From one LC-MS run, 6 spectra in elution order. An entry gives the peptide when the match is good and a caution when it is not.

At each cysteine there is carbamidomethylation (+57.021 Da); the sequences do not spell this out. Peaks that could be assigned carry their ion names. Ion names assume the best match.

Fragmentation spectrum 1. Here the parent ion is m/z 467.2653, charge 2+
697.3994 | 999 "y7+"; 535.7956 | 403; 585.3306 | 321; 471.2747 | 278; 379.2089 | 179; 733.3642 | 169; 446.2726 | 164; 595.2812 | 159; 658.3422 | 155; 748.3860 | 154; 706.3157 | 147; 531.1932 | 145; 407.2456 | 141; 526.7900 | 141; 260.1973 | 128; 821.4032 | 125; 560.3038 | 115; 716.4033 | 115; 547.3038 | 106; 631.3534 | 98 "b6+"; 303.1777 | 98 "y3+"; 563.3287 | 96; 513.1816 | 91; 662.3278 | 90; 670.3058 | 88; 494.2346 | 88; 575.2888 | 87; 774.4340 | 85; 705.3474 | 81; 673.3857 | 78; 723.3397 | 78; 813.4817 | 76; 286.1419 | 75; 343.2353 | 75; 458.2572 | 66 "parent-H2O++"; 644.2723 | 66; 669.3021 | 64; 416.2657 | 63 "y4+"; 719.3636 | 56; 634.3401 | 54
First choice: HVPSPLAGR
Match confidence: possible, 45%
Not ruled out: n/a

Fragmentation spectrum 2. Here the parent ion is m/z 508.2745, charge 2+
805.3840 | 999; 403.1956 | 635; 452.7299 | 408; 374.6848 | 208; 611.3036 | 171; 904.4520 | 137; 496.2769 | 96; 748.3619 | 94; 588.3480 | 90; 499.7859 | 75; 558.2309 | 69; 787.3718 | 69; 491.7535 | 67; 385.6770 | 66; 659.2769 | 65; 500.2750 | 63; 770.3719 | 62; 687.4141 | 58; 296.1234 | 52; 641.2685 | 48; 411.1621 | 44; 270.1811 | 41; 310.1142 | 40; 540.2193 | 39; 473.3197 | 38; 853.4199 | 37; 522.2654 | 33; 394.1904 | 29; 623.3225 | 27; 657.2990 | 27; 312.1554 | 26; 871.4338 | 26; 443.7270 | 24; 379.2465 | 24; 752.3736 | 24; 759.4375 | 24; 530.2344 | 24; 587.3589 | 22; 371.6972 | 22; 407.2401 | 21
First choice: no peptide assigned

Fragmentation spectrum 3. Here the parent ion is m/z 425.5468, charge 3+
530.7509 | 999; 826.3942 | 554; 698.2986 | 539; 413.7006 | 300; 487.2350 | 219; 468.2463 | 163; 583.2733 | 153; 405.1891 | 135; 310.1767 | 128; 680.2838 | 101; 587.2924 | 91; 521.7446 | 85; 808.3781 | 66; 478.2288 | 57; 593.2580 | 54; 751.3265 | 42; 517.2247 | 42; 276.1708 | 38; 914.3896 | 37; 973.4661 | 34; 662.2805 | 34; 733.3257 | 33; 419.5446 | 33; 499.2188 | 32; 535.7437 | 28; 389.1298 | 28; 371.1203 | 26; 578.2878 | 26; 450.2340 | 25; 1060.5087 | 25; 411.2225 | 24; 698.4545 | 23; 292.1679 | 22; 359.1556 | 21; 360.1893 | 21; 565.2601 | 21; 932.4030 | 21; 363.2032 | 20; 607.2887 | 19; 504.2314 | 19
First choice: not identified

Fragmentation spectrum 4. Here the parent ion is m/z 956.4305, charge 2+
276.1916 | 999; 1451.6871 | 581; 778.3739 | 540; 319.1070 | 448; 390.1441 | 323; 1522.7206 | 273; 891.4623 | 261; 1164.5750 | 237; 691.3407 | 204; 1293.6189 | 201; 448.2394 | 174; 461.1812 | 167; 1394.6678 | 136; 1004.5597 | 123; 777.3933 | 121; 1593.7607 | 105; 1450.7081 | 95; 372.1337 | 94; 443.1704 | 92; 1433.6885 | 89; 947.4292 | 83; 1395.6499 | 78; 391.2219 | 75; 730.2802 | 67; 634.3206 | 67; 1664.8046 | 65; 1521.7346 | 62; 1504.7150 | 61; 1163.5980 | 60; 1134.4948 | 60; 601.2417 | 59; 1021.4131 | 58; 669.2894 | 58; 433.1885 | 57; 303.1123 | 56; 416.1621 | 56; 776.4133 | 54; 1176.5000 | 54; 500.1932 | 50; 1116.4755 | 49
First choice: none found

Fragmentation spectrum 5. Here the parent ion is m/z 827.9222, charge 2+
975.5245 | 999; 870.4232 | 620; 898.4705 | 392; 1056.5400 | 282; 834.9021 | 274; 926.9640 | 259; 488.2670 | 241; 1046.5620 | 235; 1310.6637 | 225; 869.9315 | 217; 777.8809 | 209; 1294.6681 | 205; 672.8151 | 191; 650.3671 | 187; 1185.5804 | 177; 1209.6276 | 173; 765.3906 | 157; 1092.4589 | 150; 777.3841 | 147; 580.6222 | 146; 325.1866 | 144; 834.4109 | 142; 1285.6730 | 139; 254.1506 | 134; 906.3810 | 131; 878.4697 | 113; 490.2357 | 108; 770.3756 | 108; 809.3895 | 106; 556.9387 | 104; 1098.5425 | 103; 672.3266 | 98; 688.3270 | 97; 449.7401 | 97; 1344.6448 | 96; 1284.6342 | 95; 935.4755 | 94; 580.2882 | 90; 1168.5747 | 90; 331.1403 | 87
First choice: none found
Seems to contain ions of: TMKEPTWQAVTYAPIDYQAIR, 3+, precursor 828.08. Ions: 490.2357 = b4+, 765.3906 = y6+, 878.4697 = y7+, 975.5245 = y8+, 1046.5620 = y9+, 1209.6276 = y10+

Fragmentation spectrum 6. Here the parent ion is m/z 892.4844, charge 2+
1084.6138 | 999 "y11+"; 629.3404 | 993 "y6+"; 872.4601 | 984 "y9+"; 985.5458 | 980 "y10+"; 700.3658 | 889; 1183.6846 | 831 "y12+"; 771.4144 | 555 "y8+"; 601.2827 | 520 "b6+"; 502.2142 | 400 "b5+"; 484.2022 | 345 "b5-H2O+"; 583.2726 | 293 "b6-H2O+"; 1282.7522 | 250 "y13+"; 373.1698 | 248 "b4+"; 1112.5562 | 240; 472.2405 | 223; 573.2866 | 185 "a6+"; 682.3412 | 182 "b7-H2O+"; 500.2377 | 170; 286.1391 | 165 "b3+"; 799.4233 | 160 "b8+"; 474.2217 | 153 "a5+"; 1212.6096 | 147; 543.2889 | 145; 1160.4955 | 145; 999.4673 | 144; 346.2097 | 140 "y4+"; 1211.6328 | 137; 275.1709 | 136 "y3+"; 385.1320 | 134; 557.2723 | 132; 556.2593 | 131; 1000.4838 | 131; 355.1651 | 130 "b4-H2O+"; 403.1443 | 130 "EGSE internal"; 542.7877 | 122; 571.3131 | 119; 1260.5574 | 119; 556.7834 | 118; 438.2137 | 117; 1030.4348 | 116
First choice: VEGSEVVVLTAAPWAGAK
Match confidence: confident, 99%
Not ruled out: n/a

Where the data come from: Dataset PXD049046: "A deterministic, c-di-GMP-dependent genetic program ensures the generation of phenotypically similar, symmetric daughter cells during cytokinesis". Species: Myxococcus xanthus. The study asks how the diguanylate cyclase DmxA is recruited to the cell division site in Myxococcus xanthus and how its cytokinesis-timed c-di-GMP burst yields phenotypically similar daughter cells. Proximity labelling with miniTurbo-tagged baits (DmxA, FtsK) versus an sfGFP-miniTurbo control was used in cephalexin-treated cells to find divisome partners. Sample details: material: cells; treatment: biotin 100 µM and cephalexin 35 µg/ml; time: 4 h; medium: 1% CTT liquid medium; extract: streptavidin enrichment of biotinylated proteins, on-bead tryptic digest. Protease: trypsin. Fragmentation by HCD; spectra measured on Orbitrap Exploris 480.